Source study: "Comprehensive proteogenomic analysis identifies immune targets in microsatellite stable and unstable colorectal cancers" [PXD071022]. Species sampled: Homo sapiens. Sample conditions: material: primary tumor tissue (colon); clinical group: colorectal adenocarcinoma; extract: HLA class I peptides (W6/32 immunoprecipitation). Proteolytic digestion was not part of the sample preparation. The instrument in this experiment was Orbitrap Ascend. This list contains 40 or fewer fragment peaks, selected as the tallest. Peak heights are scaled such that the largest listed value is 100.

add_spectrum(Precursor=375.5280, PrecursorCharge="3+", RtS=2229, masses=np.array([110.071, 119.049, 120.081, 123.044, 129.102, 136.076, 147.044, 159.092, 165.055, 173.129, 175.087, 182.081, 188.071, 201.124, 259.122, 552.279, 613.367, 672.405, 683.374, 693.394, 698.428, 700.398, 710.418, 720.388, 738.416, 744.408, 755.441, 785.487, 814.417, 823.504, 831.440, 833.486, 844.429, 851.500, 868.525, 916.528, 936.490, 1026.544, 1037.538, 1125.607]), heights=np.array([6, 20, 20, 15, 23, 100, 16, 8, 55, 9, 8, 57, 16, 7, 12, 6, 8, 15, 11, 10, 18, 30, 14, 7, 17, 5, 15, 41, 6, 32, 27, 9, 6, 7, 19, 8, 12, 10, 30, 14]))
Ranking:
* STRLDDRVY (99%)
Modifications: none; Error: -0.0 ppm; Intensity explained: 28%; Bond coverage: 5 of 8; Observed mass: 1123.562 Da; Order not shown by the fragments: R3-D5, D6-R7
Annotation: 182.08 -> y1; 552.28 -> y4; 936.49 -> y7; 1037.54 -> y8; 844.43 -> b7; 136.08 -> Imm-Y